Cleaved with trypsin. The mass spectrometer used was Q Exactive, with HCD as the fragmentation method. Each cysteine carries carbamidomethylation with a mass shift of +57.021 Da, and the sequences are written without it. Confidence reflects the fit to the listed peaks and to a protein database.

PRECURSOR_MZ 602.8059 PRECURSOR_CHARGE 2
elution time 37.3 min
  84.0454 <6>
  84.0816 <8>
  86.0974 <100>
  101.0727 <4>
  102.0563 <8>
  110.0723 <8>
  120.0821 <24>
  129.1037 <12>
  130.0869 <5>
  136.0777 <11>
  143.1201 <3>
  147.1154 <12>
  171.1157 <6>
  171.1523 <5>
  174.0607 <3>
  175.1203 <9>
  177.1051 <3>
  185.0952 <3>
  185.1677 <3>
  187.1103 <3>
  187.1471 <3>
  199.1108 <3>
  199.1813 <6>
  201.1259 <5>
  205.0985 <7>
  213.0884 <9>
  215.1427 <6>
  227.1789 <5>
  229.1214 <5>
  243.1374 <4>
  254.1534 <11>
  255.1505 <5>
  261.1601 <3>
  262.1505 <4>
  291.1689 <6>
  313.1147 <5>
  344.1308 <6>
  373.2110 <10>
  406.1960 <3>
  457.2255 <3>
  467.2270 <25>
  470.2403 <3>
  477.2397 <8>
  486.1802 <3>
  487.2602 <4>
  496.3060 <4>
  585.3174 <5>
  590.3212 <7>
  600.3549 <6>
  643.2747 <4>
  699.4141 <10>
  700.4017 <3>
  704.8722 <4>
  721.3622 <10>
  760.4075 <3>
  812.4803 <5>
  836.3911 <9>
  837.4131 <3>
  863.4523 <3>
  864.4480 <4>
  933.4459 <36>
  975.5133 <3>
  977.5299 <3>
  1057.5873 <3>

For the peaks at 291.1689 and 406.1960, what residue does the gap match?
Gap of 115.0271 observed, consistent with residue mass 115.0269 for aspartate (D).

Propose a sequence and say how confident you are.
GTIPDMIADSGK [98%]

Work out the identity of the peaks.
147.1154: y1
291.1689: y3
406.1960: y4
477.2397: y5
590.3212: y6
721.3622: y7
836.3911: y8
933.4459: y9
467.2270: y9^2
129.1037: y1-H2O
130.0869: y1-NH3
187.1103: y2-NH3
254.1534: b3-H2O
185.0952: internal-PD-CO
187.1471: internal-TI-CO
213.0884: internal-PD
215.1427: internal-TI
344.1308: internal-PDM
84.0816: immonium K-NH3
86.0974: immonium L/I

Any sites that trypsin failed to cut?
Missed cleavages: none.